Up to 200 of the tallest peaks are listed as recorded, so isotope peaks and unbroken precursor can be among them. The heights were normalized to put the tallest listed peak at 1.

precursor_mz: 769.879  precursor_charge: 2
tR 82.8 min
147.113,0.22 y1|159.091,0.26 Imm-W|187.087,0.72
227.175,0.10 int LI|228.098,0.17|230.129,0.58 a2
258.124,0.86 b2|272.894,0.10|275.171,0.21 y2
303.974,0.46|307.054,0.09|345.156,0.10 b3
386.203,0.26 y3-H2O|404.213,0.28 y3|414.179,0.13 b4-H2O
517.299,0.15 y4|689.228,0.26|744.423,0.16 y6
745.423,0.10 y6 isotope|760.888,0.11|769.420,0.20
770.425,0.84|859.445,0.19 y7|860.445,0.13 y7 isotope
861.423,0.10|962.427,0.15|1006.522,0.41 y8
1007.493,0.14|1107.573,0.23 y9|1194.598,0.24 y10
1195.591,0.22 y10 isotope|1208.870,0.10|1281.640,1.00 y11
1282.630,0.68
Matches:
1. AWSSTFDNLIEQK (confidence 0.99)
Elemental formula: C69H103N17O23
Theoretical neutral mass: 1537.7413 Da
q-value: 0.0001
Protein: Solute carrier family 7 member 3a (slc7a3a, F1R9X0)
Residues: 130-142
Protein's organism: Danio rerio

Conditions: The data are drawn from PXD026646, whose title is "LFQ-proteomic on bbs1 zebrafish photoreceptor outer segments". The sample comes from Danio rerio. Sample details: material: photoreceptor outer segments (retina); genotype: bbs1 knockout; time: adult, 5 months; extract: sucrose gradient enriched outer segments. The peptides come from proteins digested with trypsin. Spectra were acquired by HCD fragmentation; the instrument was Q Exactive HF.